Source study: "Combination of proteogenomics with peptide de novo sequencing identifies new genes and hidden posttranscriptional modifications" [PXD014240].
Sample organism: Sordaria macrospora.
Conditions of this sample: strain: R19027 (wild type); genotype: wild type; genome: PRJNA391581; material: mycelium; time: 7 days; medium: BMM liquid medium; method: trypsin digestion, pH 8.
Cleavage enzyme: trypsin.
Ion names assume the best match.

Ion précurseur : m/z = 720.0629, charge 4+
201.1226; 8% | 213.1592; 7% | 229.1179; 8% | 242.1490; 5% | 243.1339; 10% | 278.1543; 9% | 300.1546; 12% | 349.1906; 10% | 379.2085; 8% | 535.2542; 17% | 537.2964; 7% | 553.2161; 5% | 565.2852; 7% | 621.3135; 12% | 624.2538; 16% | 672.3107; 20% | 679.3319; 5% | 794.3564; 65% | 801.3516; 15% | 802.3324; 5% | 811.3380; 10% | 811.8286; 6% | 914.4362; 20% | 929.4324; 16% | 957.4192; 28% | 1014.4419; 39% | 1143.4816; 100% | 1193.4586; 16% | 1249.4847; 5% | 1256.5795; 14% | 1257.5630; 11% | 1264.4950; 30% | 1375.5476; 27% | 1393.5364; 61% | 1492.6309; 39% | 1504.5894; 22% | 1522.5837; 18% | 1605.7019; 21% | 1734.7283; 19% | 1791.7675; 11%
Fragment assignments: 278.1543 = y2; 349.1906 = y3; 535.2542 = y5; 672.3107 = y6; 801.3516 = y7; 914.4362 = y8; 1393.5364 = y10; 1522.5837 = y11; 811.3380 = y12++; 1734.7283 = y13; 242.1490 = b3; 379.2085 = b4; 565.2852 = b5; 679.3319 = b6; 794.3564 = b7; 957.4192 = b8; 1014.4419 = b9; 1143.4816 = b10; 1256.5795 = b11; 1375.5476 = y10-H2O; 1504.5894 = y11-H2O; 802.3324 = y12-H2O++; 201.1226 = internal VE-CO; 213.1592 = internal LV; 229.1179 = internal VE; 243.1339 = internal EL; 300.1546 = internal GEL; 553.2161 = internal HWND
Top hit: AVAHWNDYGELVEAC(+305.07)IEHGEAMK
ID confidence: highly likely
Elemental formula: C122H181N33O42S3; Theoretical neutral mass: 2876.2204 Da; Error: +0.7 ppm; Intensity explained: 75%; Protein: pyridoxal 5'-phosphate synthase (glutamine hydrolyzing) (SMACR_04671, A0A8S8ZUG5); Residues: 265-287; Measured neutral mass: 2876.222 Da